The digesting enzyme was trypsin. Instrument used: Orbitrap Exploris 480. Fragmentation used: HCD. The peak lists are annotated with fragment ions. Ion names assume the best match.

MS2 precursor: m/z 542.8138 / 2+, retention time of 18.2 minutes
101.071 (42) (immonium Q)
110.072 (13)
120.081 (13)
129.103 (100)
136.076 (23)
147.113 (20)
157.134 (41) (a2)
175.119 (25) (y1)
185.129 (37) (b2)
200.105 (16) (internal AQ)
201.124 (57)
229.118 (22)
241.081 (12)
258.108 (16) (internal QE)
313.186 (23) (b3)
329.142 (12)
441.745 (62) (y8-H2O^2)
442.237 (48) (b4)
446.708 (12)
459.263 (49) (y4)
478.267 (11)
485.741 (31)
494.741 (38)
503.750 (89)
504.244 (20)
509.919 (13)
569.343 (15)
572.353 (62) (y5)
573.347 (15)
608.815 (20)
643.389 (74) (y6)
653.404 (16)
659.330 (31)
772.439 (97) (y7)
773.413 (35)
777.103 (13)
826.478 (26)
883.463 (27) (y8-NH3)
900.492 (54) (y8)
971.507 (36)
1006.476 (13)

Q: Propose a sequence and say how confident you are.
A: IAQEALANVR
P(correct): 99%

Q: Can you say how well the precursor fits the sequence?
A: The calculated m/z equals 542.8091; accordingly, the error equals +8.6 ppm.

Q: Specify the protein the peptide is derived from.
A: Histidine kinase (C3Y92_13400, A0A4P6HLT6, Solidesulfovibrio carbinolicus), residues 599 to 608.